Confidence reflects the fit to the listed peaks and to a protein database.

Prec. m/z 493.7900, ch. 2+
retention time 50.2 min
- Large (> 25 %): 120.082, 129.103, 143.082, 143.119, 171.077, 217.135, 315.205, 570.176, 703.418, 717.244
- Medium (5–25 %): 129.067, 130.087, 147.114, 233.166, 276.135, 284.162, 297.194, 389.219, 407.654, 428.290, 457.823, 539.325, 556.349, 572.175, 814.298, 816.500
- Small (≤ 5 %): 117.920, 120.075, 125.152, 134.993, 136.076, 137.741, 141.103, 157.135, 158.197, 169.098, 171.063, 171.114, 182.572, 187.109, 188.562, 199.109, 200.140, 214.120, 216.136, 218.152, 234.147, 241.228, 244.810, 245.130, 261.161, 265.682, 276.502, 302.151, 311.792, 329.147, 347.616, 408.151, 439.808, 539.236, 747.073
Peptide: (ac)-QLFQLPAK
Reliability: 0.99
Alternatives: none
Modifications: acetylation on the N-terminus
Chemical formula: C47H75N11O12
Calculated monoisotopic mass: 985.5597 Da
Cleavages seen: 7 of 7
Source protein: Mortality factor 4-like protein 2 (MORF4L2, Q15014)
Organism: Homo sapiens
Neutral mass: 985.565 Da
Explained peaks: 120.082 [imm. F] | 129.103 [y1-H2O] | 130.087 [y1-NH3] | 141.103 [int(PA-CO)] | 143.082 [a1] | 147.114 [y1] | 169.098 [int(PA)] | 171.077 [b1] | 200.140 [y2-H2O] | 218.152 [y2] | 233.166 [int(LF-CO)] | 261.161 [int(LF)] | 276.135 [int(FQ)] | 284.162 [b2] | 297.194 [y3-H2O] | 315.205 [y3] | 389.219 [int(LFQ)] | 428.290 [y4] | 539.325 [y5-NH3] | 556.349 [y5] | 703.418 [y6] | 816.500 [y7]

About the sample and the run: The sample derives from Homo sapiens. The enzyme used for digestion was trypsin. Peptides were fragmented with HCD.